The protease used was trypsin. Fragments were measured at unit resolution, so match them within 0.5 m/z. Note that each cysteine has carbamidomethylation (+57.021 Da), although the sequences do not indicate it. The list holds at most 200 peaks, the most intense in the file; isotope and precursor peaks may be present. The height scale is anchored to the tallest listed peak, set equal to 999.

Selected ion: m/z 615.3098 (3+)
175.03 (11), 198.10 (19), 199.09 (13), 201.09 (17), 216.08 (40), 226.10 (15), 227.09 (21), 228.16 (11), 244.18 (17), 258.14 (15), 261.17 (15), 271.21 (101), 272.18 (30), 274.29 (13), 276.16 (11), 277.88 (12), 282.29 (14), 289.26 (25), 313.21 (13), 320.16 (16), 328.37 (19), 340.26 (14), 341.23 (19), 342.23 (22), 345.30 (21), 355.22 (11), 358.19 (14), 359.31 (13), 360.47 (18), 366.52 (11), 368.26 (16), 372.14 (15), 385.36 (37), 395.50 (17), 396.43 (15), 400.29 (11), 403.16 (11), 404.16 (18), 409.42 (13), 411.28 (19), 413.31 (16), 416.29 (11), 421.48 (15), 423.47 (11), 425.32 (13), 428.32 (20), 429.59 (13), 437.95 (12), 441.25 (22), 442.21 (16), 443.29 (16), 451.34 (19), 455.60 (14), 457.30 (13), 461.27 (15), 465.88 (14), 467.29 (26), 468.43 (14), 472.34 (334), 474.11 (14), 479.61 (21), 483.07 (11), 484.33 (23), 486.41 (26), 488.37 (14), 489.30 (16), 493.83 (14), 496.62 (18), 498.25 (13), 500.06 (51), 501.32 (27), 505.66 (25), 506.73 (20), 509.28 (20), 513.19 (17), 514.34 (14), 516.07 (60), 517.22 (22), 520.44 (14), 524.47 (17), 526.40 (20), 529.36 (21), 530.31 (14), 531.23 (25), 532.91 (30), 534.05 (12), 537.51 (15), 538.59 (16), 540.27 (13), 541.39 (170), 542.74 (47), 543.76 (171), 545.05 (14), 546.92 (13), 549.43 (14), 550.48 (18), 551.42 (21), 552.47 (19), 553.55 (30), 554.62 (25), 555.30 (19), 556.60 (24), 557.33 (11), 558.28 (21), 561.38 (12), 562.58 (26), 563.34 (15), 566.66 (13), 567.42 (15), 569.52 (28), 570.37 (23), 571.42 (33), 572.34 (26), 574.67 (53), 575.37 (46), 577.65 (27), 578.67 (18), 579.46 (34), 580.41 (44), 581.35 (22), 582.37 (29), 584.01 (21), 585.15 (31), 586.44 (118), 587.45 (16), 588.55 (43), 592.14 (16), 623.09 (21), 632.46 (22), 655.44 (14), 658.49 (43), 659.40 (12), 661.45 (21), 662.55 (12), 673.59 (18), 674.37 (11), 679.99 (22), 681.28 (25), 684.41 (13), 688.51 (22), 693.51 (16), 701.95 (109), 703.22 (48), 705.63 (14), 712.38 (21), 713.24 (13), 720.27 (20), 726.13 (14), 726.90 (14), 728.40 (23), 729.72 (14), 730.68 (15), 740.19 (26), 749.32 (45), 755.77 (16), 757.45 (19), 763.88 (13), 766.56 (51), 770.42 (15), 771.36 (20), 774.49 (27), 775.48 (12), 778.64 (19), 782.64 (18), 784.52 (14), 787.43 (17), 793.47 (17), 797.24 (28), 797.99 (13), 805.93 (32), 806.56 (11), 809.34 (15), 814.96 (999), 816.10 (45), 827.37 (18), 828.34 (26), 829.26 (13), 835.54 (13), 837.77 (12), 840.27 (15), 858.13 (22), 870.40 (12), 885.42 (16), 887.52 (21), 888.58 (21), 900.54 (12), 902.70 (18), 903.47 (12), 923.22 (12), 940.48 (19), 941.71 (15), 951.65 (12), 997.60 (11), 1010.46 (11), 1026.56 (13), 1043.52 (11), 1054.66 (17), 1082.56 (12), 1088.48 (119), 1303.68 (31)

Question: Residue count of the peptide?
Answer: 17 residues in total.

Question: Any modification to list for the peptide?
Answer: The answer is no.

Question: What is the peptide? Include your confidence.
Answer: SKPEGTEATESADLPRR
Est. probability: 0.99
Next best: none found

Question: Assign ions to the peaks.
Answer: y15++ (814.96); y8++ (472.34); y15+++ (543.76); y4 (541.39); y16+++ or b12-NH3++ (586.44); y13++ (701.95); y4++ (271.21); y14++ (766.56); b2 (216.08); b13 (1303.68); b6-H2O (582.37); y10++ (558.28)

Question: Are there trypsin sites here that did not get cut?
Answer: Number missed: 1, directly after R16.